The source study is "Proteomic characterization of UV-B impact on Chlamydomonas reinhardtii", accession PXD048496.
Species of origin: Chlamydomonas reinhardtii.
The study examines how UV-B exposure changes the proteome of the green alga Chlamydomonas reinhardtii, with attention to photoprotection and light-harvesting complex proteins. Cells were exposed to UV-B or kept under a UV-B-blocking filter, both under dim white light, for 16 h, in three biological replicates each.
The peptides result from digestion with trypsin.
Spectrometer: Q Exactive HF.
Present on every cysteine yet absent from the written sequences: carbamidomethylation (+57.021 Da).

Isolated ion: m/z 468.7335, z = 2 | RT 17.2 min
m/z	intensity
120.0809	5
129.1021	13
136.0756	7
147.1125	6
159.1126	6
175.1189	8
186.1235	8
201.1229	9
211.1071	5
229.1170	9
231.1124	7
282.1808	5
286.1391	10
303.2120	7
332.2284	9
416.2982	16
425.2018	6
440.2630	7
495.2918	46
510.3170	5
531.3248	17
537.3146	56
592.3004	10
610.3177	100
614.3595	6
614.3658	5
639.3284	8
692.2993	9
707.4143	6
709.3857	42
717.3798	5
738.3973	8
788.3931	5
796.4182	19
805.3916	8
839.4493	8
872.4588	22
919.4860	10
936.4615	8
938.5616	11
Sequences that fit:
1) [Gln->pyro-Glu]-QFM[Oxidation]DIRK (fairly high, 90%)
Modifications: cyclisation to pyroglutamate on the N-terminus and oxidation on M3 | Chemical formula: C41H65N11O12S | Mass error: -1.1 ppm | Share of listed intensity explained: 15% | From protein: 60S acidic ribosomal protein P0 (CHLRE_12g520500v5, A8J5Z0) | Position in protein: 40-46 | Measured neutral mass: 935.452 Da
Fragment ions: 120.08: imm. F | 129.10: y1-H2O | 147.11: y1 | 231.11: a2 | 303.21: y2 | 416.30: y3 | 531.32: y4 | 614.36: y5-CH4SO | 936.46: precursor